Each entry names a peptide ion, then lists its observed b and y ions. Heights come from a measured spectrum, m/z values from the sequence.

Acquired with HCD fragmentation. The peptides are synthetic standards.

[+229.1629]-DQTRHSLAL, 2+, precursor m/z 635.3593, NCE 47
[
(132.102 16.66) = y(1)+
(203.139 18.33) = y(2)+
(345.197 100.00) = b(1)+
(365.706 36.67) = b(4)++
(434.235 8.33) = b(5)++
(473.256 60.01) = b(2)+
(477.751 21.67) = b(6)++
(534.293 16.66) = b(7)++
(540.314 20.00) = y(5)+
(569.812 8.33) = b(8)++
(574.303 41.67) = b(3)+
(696.415 8.33) = y(6)+
(730.405 8.33) = b(4)+
(797.463 5.00) = y(7)+
(925.521 38.33) = y(8)+
]

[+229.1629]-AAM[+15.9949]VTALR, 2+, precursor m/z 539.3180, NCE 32
[
(175.119 100.00) = y(1)+
(288.203 6.00) = y(2)+
(301.207 21.00) = b(1)+
(359.240 7.00) = y(3)+
(372.244 13.00) = b(2)+
(460.288 6.00) = y(4)+
(519.280 11.00) = b(3)+
(559.356 9.00) = y(5)+
(618.348 10.00) = b(4)+
(719.396 14.00) = b(5)+
(777.429 7.00) = y(7)+
(790.433 34.01) = b(6)+
(903.517 18.99) = b(7)+
]

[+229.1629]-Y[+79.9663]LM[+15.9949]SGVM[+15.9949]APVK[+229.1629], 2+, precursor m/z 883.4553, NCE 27
[
(376.276 66.02) = y(1)+
(473.200 27.00) = b(1)+
(572.397 100.00) = y(3)+
(586.284 16.00) = b(2)+
(643.434 40.99) = y(4)+
(733.319 18.01) = b(3)+
(790.469 24.00) = y(5)+
(877.373 4.00) = b(5)+
(889.538 6.00) = y(6)+
(946.559 18.01) = y(7)+
(976.441 23.00) = b(6)+
(1033.591 16.00) = y(8)+
(1123.477 17.00) = b(7)+
(1180.627 7.00) = y(9)+
(1194.514 36.01) = b(8)+
(1293.711 9.00) = y(10)+
(1390.635 16.00) = b(10)+
]

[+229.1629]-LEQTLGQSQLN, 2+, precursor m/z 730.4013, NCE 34
[
(133.061 21.00) = y(1)+
(246.145 37.01) = y(2)+
(343.254 7.00) = b(1)+
(461.235 6.00) = y(4)+
(472.297 18.01) = b(2)+
(600.355 26.00) = b(3)+
(701.403 100.00) = b(4)+
(814.487 87.01) = b(5)+
(871.509 43.99) = b(6)+
(999.567 48.00) = b(7)+
(1086.599 24.00) = b(8)+
(1214.658 30.00) = b(9)+
]

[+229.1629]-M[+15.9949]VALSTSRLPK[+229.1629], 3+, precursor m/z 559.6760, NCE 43
[
(237.168 12.00) = y(2)++
(371.760 12.00) = y(4)++
(376.276 36.01) = y(1)+
(377.206 6.00) = b(1)+
(415.276 12.00) = y(5)++
(465.800 7.00) = y(6)++
(473.328 100.00) = y(2)+
(476.274 5.00) = b(2)+
(509.316 4.00) = y(7)++
(546.308 1.00) = b(8)++
(547.311 7.00) = b(3)+
(565.858 5.00) = y(8)++
(586.413 15.00) = y(3)+
(601.377 13.00) = y(9)++
(650.911 18.01) = y(10)++
(660.395 3.00) = b(4)+
(747.427 1.00) = b(5)+
(829.546 1.00) = y(5)+
(930.593 1.00) = y(6)+
(1017.625 4.00) = y(7)+
(1130.709 3.00) = y(8)+
(1201.747 2.00) = y(9)+
]